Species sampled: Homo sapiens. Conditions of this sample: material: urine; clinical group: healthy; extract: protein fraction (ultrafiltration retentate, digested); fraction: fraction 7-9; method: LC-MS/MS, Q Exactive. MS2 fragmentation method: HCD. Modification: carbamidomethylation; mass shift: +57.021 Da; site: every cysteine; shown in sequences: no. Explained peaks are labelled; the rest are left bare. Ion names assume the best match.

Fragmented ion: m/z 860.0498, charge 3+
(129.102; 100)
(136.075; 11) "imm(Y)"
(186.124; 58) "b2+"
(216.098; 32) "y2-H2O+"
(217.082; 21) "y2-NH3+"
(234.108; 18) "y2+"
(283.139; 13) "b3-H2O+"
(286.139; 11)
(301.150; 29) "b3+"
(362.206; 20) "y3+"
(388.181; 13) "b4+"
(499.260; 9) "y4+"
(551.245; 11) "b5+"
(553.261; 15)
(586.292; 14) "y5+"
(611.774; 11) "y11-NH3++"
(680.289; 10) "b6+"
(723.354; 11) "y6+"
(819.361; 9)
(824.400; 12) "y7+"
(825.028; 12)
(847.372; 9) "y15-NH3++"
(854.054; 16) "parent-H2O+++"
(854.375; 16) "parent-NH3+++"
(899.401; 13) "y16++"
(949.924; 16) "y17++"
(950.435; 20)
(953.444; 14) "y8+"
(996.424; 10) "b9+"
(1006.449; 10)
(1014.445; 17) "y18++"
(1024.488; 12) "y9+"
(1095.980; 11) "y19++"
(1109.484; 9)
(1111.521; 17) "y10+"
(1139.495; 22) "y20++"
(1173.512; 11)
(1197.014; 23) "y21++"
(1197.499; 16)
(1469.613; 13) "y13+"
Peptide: GKDSYETSQLDDQSAETHSHKQS 99%
Formula: C104H160N32O45
Monoisotopic mass: 2577.1215 Da
Precursor mass error: +2.3 ppm
Matched intensity: 70%
Protein: Osteopontin (SPP1, P10451)
Species: Homo sapiens
Precursor neutral mass: 2577.128 Da
Order taken from the database: G1-K2, S8-Q9, D11-Q13, Q22-S23